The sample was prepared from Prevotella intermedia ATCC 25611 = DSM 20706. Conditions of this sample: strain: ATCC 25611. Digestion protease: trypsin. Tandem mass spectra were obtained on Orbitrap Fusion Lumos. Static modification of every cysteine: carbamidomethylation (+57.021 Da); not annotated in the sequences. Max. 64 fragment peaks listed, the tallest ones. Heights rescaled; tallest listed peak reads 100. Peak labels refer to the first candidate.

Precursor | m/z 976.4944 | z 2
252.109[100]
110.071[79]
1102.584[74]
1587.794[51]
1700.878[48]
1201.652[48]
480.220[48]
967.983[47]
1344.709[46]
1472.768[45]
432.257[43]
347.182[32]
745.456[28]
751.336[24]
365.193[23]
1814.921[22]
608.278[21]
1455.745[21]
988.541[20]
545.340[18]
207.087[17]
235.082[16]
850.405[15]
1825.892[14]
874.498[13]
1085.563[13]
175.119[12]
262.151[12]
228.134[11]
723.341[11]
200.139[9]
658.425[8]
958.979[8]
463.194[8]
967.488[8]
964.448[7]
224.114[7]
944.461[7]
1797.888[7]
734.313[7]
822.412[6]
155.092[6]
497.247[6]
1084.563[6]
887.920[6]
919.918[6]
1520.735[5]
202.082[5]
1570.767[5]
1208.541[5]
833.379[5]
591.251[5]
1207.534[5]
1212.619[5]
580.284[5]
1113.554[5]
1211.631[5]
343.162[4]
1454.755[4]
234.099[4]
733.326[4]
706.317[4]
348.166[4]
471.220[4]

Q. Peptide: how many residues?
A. Length: 17 residues.

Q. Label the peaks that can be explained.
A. y(1) +R = 175.12; y(2) +S = 262.15; y(4) +GL = 432.26; y(5) +I = 545.34; y(6) +L = 658.43; y(7) +S = 745.46; y(8) +E = 874.50; y(9) +N = 988.54; y(10) +N = 1102.58; y(11) +V = 1201.65; y(12) +E[Methyl] = 1344.71; y(13) +Q = 1472.77; y(14) +D = 1587.79; y(15) +L = 1700.88; y(16) +N = 1814.92; b(2) +HN = 252.11; b(3) +L = 365.19; b(4) +D = 480.22; b(5) +Q = 608.28; b(6) +E[Methyl] = 751.34; b(7) +V = 850.41; b(8) +N = 964.45; b(10) +NE = 1207.53; b(13) +SLI = 1520.74; y(10)-17 = 1085.56; y(13)-18 = 1454.76; y(13)-17 = 1455.75; y(14)-17 = 1570.77; y(16)-17 = 1797.89; b(2)-18 = 234.10; b(2)-17 = 235.08; b(3)-18 = 347.18; b(3)-17 = 348.17; b(4)-17 = 463.19; b(5)-17 = 591.25; b(6)-18 = 733.33; b(6)-17 = 734.31; b(7)-17 = 833.38; a(2) = 224.11; a(5) = 580.28; a(6) = 723.34; a(7) = 822.41; parent-18^2 = 967.49; parent-17^2 = 967.98; internal NL-28 = 200.14; internal NL = 228.13; internal NLD = 343.16; internal NLDQ = 471.22; immonium H = 110.07; b(10) iso1 = 1208.54

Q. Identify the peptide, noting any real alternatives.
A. HNLDQE[Methyl]VNNESLIGLSR (very likely)

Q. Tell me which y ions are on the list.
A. y1, y2, y4, y5, y6, y7, y8, y9, y10, y11, y12, y13, y14, y15 and y16.